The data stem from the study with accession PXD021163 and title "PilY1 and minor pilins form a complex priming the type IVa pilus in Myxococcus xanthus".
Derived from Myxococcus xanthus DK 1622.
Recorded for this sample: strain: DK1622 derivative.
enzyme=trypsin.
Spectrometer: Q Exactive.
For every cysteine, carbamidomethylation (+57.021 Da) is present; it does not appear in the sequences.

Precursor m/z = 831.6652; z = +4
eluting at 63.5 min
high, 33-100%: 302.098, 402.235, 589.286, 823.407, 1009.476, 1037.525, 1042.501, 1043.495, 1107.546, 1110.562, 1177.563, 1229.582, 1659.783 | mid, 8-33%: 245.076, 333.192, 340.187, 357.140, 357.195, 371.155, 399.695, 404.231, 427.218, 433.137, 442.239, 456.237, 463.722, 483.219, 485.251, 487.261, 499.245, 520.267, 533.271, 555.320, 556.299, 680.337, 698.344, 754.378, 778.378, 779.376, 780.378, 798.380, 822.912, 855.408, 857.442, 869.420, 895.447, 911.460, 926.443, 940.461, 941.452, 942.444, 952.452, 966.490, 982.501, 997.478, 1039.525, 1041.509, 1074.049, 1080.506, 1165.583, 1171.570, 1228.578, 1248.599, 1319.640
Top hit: PMKPSADALAGAPLESKPQDAAPAGGNTFEAWK
Conf.: very high, 99%
Calculated mass: 3322.6292 Da
Mass error: +0.7 ppm
Explained intensity: 51%
Precursor neutral mass: 3322.632 Da
Residues whose order the peaks leave open: P1-K3, P4-A8, P13-K17, P18-D20, G26-T28, W32-K33
Labelled peaks: 333.192 (y2); 340.187 (int PLE); 357.195 (b3); 371.155 (int PSAD); 399.695 (b8^2); 404.231 (y3); 427.218 (int PLES); 456.237 (b9^2); 483.219 (int PQDAA); 520.267 (b11^2); 533.271 (y4); 589.286 (y11^2); 680.337 (y5); 780.378 (b8-H2O); 798.380 (b8); 911.460 (b9); 952.452 (y8); 982.501 (b10); 1009.476 (y9); 1039.525 (b11); 1074.049 (b22^2); 1080.506 (y10); 1107.546 (y21^2); 1110.562 (b12); 1171.570 (y23^2); 1177.563 (y11); 1248.599 (y12); 1319.640 (y13); 1659.783 (y16)